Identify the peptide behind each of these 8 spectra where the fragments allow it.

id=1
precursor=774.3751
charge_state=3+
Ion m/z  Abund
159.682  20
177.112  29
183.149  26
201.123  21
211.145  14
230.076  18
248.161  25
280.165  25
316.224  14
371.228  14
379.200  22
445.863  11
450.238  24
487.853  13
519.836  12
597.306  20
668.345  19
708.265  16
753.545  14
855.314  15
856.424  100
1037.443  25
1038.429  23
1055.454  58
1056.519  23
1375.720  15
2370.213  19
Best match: NDNDNIFLSPLSISTAFAMTK with a sodium ion in place of a proton (+21.982 Da) (unlocalised)
ID confidence: 0.90
Fragment annotation:
- 248.161: y2
- 379.200: y3
- 450.238: y4
- 597.306: y5
- 668.345: y6
- 856.424: y8
- 230.076: b2
- 708.265: b6
- 855.314: b7
- 1055.454: b9
- 1037.443: b9-H2O
- 1038.429: b9-NH3
- 183.149: int PL-CO
- 201.123: int LS
- 211.145: int PL

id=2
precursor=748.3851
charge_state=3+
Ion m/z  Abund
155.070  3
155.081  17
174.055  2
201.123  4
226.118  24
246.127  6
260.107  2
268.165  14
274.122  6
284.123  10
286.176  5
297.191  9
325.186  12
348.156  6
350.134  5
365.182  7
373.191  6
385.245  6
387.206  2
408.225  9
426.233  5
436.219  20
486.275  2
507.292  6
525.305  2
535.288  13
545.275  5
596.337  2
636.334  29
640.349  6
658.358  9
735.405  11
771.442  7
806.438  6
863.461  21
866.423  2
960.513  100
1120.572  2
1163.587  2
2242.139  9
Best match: ATLVC[Carbamidomethyl]LISDFYPGAVTVAW[Dioxidation]K
ID confidence: 0.90
Fragment annotation:
- 365.182: y2
- 436.219: y3
- 535.288: y4
- 636.334: y5
- 735.405: y6
- 806.438: y7
- 863.461: y8
- 960.513: y9
- 286.176: b3
- 385.245: b4
- 545.275: b5
- 658.358: b6
- 771.442: b7
- 1120.572: b10
- 348.156: y2-NH3
- 155.081: b2-H2O
- 268.165: b3-H2O
- 640.349: b6-H2O
- 201.123: int IS
- 226.118: int PGA
- 246.127: int C[Carbamidomethyl]L-CO
- 260.107: int VC[Carbamidomethyl]
- 274.122: int C[Carbamidomethyl]L
- 325.186: int PGAV
- 350.134: int SDF
- 373.191: int LVC[Carbamidomethyl]
- 387.206: int C[Carbamidomethyl]LI
- 426.233: int PGAVT
- 486.275: int LVC[Carbamidomethyl]L
- 525.305: int PGAVTV

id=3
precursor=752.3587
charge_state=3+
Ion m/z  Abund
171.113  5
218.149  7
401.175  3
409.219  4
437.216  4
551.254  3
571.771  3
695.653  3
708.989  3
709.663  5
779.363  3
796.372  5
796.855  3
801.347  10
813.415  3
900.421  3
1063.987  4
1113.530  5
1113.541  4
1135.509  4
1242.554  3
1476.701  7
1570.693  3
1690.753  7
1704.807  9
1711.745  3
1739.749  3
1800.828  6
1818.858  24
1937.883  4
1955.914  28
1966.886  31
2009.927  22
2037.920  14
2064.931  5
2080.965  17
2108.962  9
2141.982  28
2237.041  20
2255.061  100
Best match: QLAEMQNAAGVKSSC[Carbamidomethyl]SR[Deamidated]MSAK
ID confidence: 0.25
Fragment annotation:
- 218.149: y2
- 571.771: y10²⁺
- 1113.541: b11
- 2037.920: b19
- 2108.962: b20
- 779.363: b15-H2O²⁺
- 2009.927: a19
- 2080.965: a20
- 2255.061: precursor

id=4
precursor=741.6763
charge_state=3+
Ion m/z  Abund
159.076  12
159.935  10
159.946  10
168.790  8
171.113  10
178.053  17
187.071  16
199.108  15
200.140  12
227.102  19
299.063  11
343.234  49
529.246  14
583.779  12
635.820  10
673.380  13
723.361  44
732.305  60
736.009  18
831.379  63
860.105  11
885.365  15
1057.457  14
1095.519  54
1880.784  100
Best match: NLREGTC[Carbamidomethyl]PEAPTDEC[Carbamidomethyl]KPVK + a sodium ion in place of a proton (+21.982 Da) (site open)
ID confidence: 0.40
Fragment annotation:
- 343.234: y3
- 1095.519: y9
- 583.779: y10²⁺
- 831.379: b7
- 1057.457: b9
- 529.246: b9²⁺
- 732.305: b13²⁺
- 1880.784: b16
- 200.140: a2
- 736.009: precursor-NH3³⁺
- 159.076: int GT
- 171.113: int PT-CO
- 187.071: int EG
- 199.108: int PT
- 227.102: int PE

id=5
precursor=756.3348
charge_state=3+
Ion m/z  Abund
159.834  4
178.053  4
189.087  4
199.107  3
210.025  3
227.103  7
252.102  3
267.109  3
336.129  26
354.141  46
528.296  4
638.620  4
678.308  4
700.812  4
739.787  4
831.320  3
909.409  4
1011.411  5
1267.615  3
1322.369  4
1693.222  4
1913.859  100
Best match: SEHPESSLSSEEETAGVENVK, carrying a sodium ion in place of a proton (+21.982 Da) at an undetermined site
ID confidence: 0.40
Fragment annotation:
- 700.812: y13²⁺
- 1913.859: y18
- 638.620: y18³⁺
- 354.141: b3
- 1011.411: b19²⁺
- 336.129: b3-H2O
- 831.320: b16-H2O²⁺
- 189.087: a2
- 199.107: int PE-CO
- 227.103: int PE
- 267.109: int EH

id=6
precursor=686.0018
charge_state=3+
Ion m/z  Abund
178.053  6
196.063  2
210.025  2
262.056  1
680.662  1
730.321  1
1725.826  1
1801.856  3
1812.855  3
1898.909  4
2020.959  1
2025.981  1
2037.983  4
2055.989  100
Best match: not identified

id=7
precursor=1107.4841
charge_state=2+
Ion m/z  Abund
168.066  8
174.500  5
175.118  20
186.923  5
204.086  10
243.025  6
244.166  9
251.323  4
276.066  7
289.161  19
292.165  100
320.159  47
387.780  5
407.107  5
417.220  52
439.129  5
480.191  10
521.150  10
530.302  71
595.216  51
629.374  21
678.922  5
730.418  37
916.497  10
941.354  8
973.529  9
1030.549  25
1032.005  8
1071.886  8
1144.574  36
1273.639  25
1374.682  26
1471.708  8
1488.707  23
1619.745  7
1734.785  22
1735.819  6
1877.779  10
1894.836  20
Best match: [Carbamidomethyl]-VYC[Carbamidomethyl]DMNTENGGWTVIQNR
ID confidence: 0.70
Fragment annotation:
- 175.118: y1
- 289.161: y2
- 417.220: y3
- 530.302: y4
- 629.374: y5
- 730.418: y6
- 916.497: y7
- 973.529: y8
- 1030.549: y9
- 1144.574: y10
- 1273.639: y11
- 1374.682: y12
- 1488.707: y13
- 1619.745: y14
- 1734.785: y15
- 1894.836: y16
- 320.159: b2
- 480.191: b3
- 595.216: b4
- 941.354: b7
- 1471.708: y13-NH3
- 1877.779: y16-NH3
- 292.165: a2
- 276.066: int C[Carbamidomethyl]D
- 407.107: int C[Carbamidomethyl]DM
- 439.129: int YC[Carbamidomethyl]D
- 521.150: int C[Carbamidomethyl]DMN

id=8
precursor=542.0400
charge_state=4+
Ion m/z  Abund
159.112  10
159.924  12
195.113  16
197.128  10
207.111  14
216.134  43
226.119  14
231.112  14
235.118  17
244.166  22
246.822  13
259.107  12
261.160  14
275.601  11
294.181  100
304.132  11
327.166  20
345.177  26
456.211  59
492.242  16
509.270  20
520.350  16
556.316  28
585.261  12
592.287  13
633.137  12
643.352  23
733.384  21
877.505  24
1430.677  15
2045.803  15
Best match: SKEFQLFSSPHGK[Carbamidomethyl]DLLFK
ID confidence: 0.45
Alternative assignments: SKEFQLFSSPHGKD[Carbamidomethyl]LLFK [0.20]; SKEFQLFSSPH[Carbamidomethyl]GKDLLFK [0.10]
Fragment annotation for the first candidate:
- 294.181: y2
- 520.350: y4
- 877.505: y7
- 556.316: y9²⁺
- 643.352: y11²⁺
- 216.134: b2
- 345.177: b3
- 492.242: b4
- 733.384: b6
- 327.166: b3-H2O
- 235.118: int PH
- 261.160: int LF
- 592.287: int PHGK[Carbamidomethyl]D

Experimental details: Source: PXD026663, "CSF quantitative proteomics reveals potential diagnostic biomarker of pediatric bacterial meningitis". The sample was prepared from Homo sapiens. CSF 50 ul, RapigestSF denaturation, DTT reduction, IAM alkylation, overnight trypsin digestion, desalting; nanoLC (EASY-nLC 1000) Q Exactive Plus, 120 min gradient, DDA HCD. Protein cleavage by trypsin. These are deconvoluted peaks, so an ion of higher charge, the precursor included, can appear at its 1+ m/z.